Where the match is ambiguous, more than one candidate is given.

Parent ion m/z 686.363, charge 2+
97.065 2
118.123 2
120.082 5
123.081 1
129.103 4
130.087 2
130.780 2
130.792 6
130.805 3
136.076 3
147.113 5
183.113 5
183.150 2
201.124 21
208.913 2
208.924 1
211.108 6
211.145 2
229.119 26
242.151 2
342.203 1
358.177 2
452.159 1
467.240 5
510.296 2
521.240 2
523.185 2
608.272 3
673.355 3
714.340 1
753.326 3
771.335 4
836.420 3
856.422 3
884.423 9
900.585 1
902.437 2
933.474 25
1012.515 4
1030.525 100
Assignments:
147.113 y(1)
510.296 y(4)
673.355 y(5)
836.420 y(6)
933.474 y(7)
467.240 y(7)^2+
1030.525 y(8)
229.119 b(2)
342.203 b(3)
129.103 y(1)-18
130.087 y(1)-17
1012.515 y(8)-18
211.108 b(2)-18
201.124 a(2)
183.150 int IP-28
211.145 int IP
358.177 int PPY
521.240 int PPYY
608.272 int PPYYS
771.335 int PPYYSY
136.076 Y immonium
Peptide: EVIPPYYSYLK (prob. 99%)
PTMs: none | Elemental formula: C68H98N12O18 | Bonds covered: 7 of 10 | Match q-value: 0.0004 | Protein's organism: Homo sapiens | Order not shown by the fragments: E1-V2, S8-L10

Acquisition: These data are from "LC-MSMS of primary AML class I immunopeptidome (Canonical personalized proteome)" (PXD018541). The sample derives from Homo sapiens. Measurement was carried out with no protease digestion. Source instrument: Q Exactive HF.